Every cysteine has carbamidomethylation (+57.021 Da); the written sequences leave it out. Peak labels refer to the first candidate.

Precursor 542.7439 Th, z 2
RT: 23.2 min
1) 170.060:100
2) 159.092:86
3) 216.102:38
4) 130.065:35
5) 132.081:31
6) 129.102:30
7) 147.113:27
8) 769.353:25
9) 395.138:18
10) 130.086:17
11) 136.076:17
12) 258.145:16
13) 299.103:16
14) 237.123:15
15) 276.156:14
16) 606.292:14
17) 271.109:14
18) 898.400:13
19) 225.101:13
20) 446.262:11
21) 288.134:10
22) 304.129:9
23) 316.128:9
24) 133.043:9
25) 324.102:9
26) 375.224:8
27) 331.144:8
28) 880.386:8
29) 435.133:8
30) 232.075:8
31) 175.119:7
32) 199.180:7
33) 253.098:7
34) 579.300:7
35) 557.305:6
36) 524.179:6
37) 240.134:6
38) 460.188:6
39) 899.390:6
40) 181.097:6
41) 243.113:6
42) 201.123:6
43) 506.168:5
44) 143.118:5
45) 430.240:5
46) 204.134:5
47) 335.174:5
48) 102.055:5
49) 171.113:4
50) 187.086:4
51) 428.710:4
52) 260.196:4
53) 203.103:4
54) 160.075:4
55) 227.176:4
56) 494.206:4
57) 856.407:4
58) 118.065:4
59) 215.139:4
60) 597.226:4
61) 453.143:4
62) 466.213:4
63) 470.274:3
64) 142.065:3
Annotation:
imm E	102.055
y1-H2O	129.102
y1-NH3	130.086
imm C(cam)	133.043
imm Y	136.076
y1	147.113
imm W	159.092
y2-H2O	258.145
y2	276.156
a2	288.134
b2	316.128
CAV internal	331.144
y3	375.224
YCA internal	395.138
EYC-H2O internal	435.133
y4	446.262
EYC internal	453.143
CAVE internal	460.188
YCAV internal	494.206
EYCA internal	524.179
y5	606.292
y6	769.353
y7-H2O	880.386
y7	898.400
Likeliest peptide: WEYCAVEK
Probability correct: 0.99
Alternative assignments: none close
PTMs: only the fixed ones
Elemental formula: C49H69N11O15S
Mass error: +3.4 ppm
Matched intensity: 47%
Bonds covered: 7 of 7
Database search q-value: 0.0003
Protein: Plasminogen (plg, A0A1S3S8H0)
Location: 438-445
Organism: Salmo salar
Neutral mass: 1083.473 Da
Stretches of unproven order: none

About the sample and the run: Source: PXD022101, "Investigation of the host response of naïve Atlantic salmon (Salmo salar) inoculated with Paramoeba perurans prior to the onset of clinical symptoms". The analysed material came from Salmo salar. Sample details: material: blood serum. Peptides were produced with trypsin as the protease. Tandem mass spectra were obtained on Q Exactive by means of HCD fragmentation.